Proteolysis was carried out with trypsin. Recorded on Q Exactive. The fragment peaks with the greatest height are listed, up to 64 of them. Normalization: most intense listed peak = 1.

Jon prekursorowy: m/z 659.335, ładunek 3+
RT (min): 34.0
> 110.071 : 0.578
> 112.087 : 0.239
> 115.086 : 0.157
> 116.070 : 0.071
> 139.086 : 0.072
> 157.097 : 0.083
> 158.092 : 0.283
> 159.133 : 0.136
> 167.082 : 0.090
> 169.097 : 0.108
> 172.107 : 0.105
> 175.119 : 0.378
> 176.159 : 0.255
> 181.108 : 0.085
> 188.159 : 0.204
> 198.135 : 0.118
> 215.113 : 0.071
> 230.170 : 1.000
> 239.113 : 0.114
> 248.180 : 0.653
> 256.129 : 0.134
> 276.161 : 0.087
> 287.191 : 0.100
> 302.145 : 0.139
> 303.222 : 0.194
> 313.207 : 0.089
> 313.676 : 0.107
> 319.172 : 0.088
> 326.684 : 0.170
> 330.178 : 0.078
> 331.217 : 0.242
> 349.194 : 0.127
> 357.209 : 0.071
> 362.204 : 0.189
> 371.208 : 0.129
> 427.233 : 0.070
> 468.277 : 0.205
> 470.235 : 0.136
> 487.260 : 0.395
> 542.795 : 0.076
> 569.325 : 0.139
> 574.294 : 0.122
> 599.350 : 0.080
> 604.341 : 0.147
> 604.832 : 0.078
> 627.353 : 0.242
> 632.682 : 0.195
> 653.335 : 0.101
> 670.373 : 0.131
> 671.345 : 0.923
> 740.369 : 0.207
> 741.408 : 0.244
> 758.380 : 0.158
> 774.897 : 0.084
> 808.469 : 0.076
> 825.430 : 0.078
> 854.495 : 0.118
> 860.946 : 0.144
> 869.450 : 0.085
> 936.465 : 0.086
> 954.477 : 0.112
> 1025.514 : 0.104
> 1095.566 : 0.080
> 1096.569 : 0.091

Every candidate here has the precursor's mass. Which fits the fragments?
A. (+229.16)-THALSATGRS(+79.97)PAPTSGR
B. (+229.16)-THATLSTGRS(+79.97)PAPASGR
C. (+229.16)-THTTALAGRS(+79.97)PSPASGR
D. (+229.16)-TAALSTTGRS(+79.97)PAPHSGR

(+229.16)-THTTALAGRS(+79.97)PSPASGR (C). b and y ions matched in the spectrum: 4 for A, 5 for B, 13 for C and 3 for D.

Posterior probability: 95%
Assigned peaks: Imm-H (110.071), Imm-R-NH3 (112.087), y1-NH3 (158.092), int. PA (169.097), y1 (175.119), y2-NH3 (215.113), intact tag (230.170), int. HT (239.113), int. SPA (256.129), b3-H2O++ (276.161), y3-NH3 (302.145), a1 (303.222), y3 (319.172), b4-H2O++ (326.684), b1 (331.217), b5-H2O++ (362.204), b5++ (371.208), b2 (468.277), y5-NH3 (470.235), y5 (487.260), b3 (569.325), y6 (574.294), b10-H3PO4++ (604.341), y13-H3PO4++ (604.832), b10++ (653.335), b4 (670.373), y7 (671.345), y8-H3PO4 (740.369), b5 (741.408), b6 (854.495)